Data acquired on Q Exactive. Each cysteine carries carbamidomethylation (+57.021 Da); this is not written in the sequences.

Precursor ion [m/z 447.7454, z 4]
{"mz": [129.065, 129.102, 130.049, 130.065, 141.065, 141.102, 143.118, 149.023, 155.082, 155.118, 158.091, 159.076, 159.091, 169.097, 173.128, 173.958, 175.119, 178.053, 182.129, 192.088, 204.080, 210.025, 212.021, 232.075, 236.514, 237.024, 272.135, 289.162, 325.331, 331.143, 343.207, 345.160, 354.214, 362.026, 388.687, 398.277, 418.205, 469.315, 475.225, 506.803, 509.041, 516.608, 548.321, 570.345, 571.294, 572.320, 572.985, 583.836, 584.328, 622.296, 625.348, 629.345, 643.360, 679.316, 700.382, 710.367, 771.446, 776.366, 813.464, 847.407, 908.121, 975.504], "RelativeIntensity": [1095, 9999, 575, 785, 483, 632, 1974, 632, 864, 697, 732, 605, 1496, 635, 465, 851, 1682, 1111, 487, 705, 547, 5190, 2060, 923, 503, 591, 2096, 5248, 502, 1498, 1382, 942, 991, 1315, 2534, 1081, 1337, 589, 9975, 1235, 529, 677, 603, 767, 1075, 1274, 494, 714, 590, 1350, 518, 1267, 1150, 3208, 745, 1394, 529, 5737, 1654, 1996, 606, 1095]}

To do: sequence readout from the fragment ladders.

The precursor ion at m/z 447.7454 carries charge 4+, so its neutral mass is 1786.952 Da.

Reading from the C-terminal end, the y series starts at water plus a proton (19.018):
y1 175.119: +156.101 = R
y2 289.162: +114.043 = N
y3 418.205: +129.043 = E
y4 475.225: +57.020 = G
y5 622.296: +147.071 = F
y6 679.316: +57.020 = G
y7 776.366: +97.050 = P
y8 847.407: +71.041 = A
y9 975.504: +128.097 = K
Gap between the last y ion and the whole peptide (MH+): 812.46 = a gap, not read here

b series read N-terminus first; origin at a proton (1.007):
b? 129.065: +128.058 = possibly Q, or A + G
b? 469.315: +340.250 = a gap, not read here
b? 629.345: +160.030 = C(+57.02)
b? 700.382: +71.037 = A
b? 813.464: +113.082 = L/I

These steps get as far as {128.058}{340.250}CALKAPGFGENR, leaving the gaps open. L stands for leucine or isoleucine, which have the same mass.

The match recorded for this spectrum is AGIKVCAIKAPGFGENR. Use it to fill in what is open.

AG weighs 128.059, for the gap of 128.058.
IKV weighs 340.247, for the gap of 340.250.
Its calculated mass is 1786.951 Da, and the precursor gives 1786.952.

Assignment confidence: 0.99
Fragment matches: b(2) 129.065 | int(AP-28) 141.102 | int(PG) 155.082 | y(1)-17 158.091 | int(AP) 169.097 | y(1) 175.119 | int(CA-28) 204.080 | int(CA) 232.075 | y(2)-17 272.135 | y(2) 289.162 | int(VCA) 331.143 | int(CAI) 345.160 | int(KAPG) 354.214 | y(7)^2 388.687 | int(GIKV) 398.277 | y(3) 418.205 | b(5) 469.315 | y(4) 475.225 | b(10)^2 506.803 | y(16)^3 572.985 | b(12)^2 583.836 | b(12)^2 13C 584.328 | y(5) 622.296 | b(6) 629.345 | y(6) 679.316 | b(7) 700.382 | y(7) 776.366 | b(8) 813.464 | y(8) 847.407 | y(9) 975.504